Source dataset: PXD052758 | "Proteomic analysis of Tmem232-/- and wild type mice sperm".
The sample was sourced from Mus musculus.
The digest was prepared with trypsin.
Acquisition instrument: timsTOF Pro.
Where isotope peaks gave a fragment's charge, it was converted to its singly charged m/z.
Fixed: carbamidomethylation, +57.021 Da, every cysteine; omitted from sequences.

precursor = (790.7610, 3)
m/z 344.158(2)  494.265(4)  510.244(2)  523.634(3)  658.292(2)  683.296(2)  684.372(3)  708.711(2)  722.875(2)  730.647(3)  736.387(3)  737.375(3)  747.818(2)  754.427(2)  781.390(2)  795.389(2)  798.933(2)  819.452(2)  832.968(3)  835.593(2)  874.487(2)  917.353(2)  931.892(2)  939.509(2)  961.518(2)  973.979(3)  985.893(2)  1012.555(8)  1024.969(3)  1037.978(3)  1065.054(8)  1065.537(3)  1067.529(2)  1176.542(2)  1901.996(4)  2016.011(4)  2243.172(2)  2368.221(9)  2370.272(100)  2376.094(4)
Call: KILDNLISDLLCHVIEPSYK, 90%
Elemental formula: C107H176N26O32S
Calculated mass: 2369.2665 Da
Precursor mass error: -2.2 ppm
Explained intensity: 61%
Bond coverage: 7 of 19
Protein match: Zona pellucida-binding protein 2 (Zpbp2, Q6X786)
Organism: Mus musculus
Observed mass: 2369.261 Da
Peak annotations: 2370.272 = p | 1065.054 = y18++ | 1012.555 = b9 | 494.265 = y4 | 2016.011 = y17 | 736.387 = y6 | 737.375 = y12++ | 874.487 = b15++